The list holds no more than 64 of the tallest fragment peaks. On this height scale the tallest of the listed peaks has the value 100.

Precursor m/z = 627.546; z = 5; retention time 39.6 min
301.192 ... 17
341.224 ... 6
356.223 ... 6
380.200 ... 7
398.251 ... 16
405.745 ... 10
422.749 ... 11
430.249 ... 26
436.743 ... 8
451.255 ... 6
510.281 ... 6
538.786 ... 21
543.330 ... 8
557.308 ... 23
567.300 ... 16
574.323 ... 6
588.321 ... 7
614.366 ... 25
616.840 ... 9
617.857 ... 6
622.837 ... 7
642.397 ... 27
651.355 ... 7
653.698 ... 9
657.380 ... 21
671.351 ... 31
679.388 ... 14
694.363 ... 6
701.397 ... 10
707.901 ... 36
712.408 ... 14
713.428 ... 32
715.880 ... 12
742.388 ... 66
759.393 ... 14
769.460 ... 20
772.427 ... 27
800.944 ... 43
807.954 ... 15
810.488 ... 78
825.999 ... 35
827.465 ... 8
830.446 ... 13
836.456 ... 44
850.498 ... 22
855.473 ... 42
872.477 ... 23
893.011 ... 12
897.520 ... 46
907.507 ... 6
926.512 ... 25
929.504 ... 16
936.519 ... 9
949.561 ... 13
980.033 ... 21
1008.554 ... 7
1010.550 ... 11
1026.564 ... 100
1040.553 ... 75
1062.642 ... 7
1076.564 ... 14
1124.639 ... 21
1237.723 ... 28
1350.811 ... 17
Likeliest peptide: LNHHLSGLFGVSSLAWTGH(cam)LVHVAIPASR
Probability: 0.70
Neutral mass: 3132.694 Da
Fragment assignments:
430.249	y4
543.330	y5
614.366	y6
713.428	y7
850.498	y8
949.561	y9
1062.642	y10
657.380	y12++
707.901	y13++
800.944	y14++
836.456	y15++
893.011	y16++
936.519	y17++
980.033	y18++
653.698	y18+++
759.393	b7
380.200	b7++
872.477	b8
436.743	b8++
510.281	b9++
1076.564	b10
538.786	b10++
588.321	b11++
827.465	y15-H2O++
622.837	b12-H2O++

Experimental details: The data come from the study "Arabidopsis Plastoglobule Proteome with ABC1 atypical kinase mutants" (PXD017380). Sample origin: Arabidopsis thaliana. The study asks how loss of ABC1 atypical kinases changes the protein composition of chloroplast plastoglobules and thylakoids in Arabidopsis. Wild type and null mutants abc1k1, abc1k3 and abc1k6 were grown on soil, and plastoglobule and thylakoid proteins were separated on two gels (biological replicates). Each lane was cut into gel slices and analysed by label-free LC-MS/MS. Proteolysis was carried out with trypsin. Source instrument: Q Exactive.